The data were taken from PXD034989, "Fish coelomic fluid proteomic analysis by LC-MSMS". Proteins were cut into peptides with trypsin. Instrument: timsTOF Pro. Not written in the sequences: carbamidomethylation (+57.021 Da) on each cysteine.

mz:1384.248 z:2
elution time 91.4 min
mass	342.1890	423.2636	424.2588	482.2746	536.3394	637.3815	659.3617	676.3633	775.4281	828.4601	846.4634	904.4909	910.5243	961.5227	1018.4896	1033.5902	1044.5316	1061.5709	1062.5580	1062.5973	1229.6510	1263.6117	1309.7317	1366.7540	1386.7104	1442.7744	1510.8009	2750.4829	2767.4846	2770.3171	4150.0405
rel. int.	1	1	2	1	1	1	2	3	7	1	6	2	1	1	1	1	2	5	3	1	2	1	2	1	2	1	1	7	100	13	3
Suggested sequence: VAFSASLVAGGTPVTTGPFPTATTLIYK, probability 90%
Matched intensity: 73%
From protein: C1q domain-containing protein (A0A8D0AD57)
Protein positions: 38-65
Assigned peaks:
423.2636	y3
536.3394	y4
637.3815	y5
910.5243	y8
1510.8009	y14
904.4909	y17(2+)
961.5227	y19(2+)
676.3633	b7
775.4281	b8
846.4634	b9
1061.5709	b12
828.4601	b9-H2O
2767.4846	precursor